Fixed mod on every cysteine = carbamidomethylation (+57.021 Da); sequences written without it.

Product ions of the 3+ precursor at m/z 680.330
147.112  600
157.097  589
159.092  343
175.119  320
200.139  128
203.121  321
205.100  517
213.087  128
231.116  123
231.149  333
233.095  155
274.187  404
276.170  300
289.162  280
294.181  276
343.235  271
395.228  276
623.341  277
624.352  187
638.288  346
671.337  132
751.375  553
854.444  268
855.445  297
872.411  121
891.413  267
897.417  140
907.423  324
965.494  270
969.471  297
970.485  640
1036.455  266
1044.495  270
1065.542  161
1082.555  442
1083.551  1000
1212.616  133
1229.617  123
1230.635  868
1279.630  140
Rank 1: QVTETIAM[Oxidation]IEEQNFDVR 90%
Mods: oxidation on M8 | Explained intensity: 13% | Bond coverage: 4 of 16 | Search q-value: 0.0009 | Species: Streptococcus mutans
What each peak is: y1 = 175.119, a2 = 200.139, y2 = 274.187, b8-H2O = 872.411, y15-H2O^2 = 897.417, y7 = 907.423, y8 = 1036.455

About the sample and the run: Sample from Streptococcus mutans serotype C. Conditions of this sample: material: cytoplasmic membrane; medium: Terleckyj defined medium; genotype: srtA deletion. The digest was prepared with trypsin. What were the spectra measured on? Q Exactive HF.